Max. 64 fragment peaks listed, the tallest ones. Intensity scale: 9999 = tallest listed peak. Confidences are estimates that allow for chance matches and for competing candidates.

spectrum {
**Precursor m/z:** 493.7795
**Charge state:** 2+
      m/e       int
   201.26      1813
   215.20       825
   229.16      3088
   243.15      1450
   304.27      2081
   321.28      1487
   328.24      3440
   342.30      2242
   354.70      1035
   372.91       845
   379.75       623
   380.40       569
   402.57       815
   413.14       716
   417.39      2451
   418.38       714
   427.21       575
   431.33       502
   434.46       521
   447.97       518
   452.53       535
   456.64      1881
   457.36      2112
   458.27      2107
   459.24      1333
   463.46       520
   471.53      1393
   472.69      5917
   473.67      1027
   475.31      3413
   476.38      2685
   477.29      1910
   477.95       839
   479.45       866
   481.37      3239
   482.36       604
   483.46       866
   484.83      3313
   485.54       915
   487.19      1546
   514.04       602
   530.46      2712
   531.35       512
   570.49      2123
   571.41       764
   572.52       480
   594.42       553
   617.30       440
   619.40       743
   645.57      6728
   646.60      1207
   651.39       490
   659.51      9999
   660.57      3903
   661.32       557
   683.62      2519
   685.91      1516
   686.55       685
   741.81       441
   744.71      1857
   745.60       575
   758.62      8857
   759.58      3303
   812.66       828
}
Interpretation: DLVELLER, 0.99
Modifications: none | Formula: C43H75N11O15 | Calculated monoisotopic mass: 985.5444 Da | Matched intensity: 47% | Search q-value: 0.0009 | Protein match: ATP-dependent Clp protease proteolytic subunit (SELMODRAFT_116719, D8SHA1) | Location: 155-162 | Organism: Selaginella moellendorffii | Precursor neutral mass: 985.544 Da
Assigned peaks:
- y2, 304.27
- y3, 417.39
- y4, 530.46
- y5, 659.51
- y6, 758.62
- b2, 229.16
- b3, 328.24
- b4, 457.36
- b5, 570.49
- b6, 683.62
- b7, 812.66
- a2, 201.26
- prec-18(2+), 484.83
- y3 iso1, 418.38
- y4 iso1, 531.35
- b5 iso1, 571.41
- y5 iso1, 660.57
- y6 iso1, 759.58

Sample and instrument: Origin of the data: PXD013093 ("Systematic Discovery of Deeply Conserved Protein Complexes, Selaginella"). Sample organism: Selaginella moellendorffii. Conditions of this sample: run type: fraction series; material: green tissue; extract: native protein extract, size exclusion chromatography; fraction: SEC fraction 03. Protein cleavage by trypsin. The experiment used Orbitrap Fusion Lumos as its mass spectrometer. Low-resolution MS/MS; allow 0.5 m/z on fragment masses.